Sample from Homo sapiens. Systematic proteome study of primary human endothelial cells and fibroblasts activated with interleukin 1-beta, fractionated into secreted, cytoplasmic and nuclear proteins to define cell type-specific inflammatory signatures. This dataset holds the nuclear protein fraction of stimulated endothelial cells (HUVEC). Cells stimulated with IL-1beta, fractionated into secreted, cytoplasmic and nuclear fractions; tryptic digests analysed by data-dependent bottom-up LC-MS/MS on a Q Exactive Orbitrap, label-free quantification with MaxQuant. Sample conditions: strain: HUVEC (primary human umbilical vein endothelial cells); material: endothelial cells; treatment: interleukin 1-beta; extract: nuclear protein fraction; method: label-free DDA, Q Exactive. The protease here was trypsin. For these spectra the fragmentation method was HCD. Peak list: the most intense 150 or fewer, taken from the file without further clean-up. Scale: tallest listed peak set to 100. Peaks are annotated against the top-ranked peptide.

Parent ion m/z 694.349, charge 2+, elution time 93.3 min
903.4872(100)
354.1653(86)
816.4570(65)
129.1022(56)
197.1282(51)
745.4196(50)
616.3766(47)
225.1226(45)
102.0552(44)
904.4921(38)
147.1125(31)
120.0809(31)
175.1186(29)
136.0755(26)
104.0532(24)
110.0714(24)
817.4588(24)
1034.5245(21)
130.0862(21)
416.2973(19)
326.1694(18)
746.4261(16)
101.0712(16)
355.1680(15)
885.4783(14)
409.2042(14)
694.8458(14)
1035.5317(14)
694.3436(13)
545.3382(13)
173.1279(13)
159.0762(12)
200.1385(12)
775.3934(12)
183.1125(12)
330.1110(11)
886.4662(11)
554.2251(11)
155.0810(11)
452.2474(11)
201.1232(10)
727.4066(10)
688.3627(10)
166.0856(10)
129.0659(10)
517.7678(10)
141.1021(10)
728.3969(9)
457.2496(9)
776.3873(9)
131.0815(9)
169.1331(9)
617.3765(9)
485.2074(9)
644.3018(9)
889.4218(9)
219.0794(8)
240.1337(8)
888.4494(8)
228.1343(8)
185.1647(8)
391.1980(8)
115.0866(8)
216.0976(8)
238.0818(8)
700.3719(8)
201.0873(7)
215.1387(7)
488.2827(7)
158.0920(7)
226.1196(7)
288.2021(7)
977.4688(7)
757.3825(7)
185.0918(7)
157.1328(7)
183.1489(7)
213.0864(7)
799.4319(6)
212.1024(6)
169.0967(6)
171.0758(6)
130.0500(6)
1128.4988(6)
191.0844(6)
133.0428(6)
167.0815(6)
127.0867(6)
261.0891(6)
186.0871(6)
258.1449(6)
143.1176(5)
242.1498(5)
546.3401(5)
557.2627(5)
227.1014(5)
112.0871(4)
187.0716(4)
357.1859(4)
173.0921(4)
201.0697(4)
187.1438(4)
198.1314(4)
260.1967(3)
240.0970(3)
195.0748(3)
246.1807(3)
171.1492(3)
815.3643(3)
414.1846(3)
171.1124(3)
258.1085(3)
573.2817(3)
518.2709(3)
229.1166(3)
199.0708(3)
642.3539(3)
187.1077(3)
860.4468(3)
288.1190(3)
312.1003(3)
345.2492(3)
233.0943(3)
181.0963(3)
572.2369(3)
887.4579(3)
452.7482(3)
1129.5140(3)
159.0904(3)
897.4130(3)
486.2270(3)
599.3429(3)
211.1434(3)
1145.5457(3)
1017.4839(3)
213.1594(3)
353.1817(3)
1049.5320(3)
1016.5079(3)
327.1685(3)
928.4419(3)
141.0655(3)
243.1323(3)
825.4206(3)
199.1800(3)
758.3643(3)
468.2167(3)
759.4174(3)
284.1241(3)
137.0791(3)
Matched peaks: 147.1125 (y1 +K), 260.1967 (y2 +L), 416.2973 (y3 +R), 545.3382 (y4 +E), 616.3766 (y5 +A), 745.4196 (y6 +E), 816.4570 (y7 +A), 903.4872 (y8 +S), 452.2474 (y8 2+), 1034.5245 (y9 +M), 517.7678 (y9 2+), 225.1226 (b2 +[Gln->pyro-Glu]-QL), 354.1653 (b3 +E), 485.2074 (b4 +M), 572.2369 (b5 +S), 1128.4988 (b10), 129.1022 (y1-H2O), 130.0862 (y1-NH3), 727.4066 (y6-H2O), 728.3969 (y6-NH3), 799.4319 (y7-NH3), 885.4783 (y8-H2O), 886.4662 (y8-NH3), 1016.5079 (y9-H2O), 573.2817 (y10-H2O 2+), 554.2251 (b5-H2O), 197.1282 (a2), 326.1694 (a3), 694.3436 (precursor 2+), 131.0815 (int(SA-CO)), 141.0655 (int(SA-H2O)), 159.0762 (int(SA)), 173.0921 (int(AE-CO)), 191.0844 (int(MS-CO)), 201.0697 (int(MS-H2O)), 201.0873 (int(AE)), 215.1387 (int(LE-CO)), 219.0794 (int(MS)), 233.0943 (int(EM-CO)), 243.1323 (int(LE)), 261.0891 (int(EM)), 288.1190 (int(SAE)), 357.1859 (int(AER)), 486.2270 (int(EAER)), 101.0712 (imm Q), 102.0552 (imm E), 104.0532 (imm M), 112.0871 (imm R-NH3), 198.1314 (a2 M+1), 355.1680 (b3 M+1), 452.7482 (y8 2+ M+1), 518.2709 (y9 2+ M+1), 546.3401 (y4 M+1), 617.3765 (y5 M+1), 694.8458 (precursor 2+ M+1), 746.4261 (y6 M+1), 817.4588 (y7 M+1), 904.4921 (y8 M+1), 1035.5317 (y9 M+1)
Best match: [Gln->pyro-Glu]-QLEMSAEAERLK
Match probability: 0.99
Other candidates: none
Molecular formula: C58H98N16O21S | Bond coverage: 10 of 11 | Organism: Homo sapiens | Order not fixed by the main ion series: Q1-L2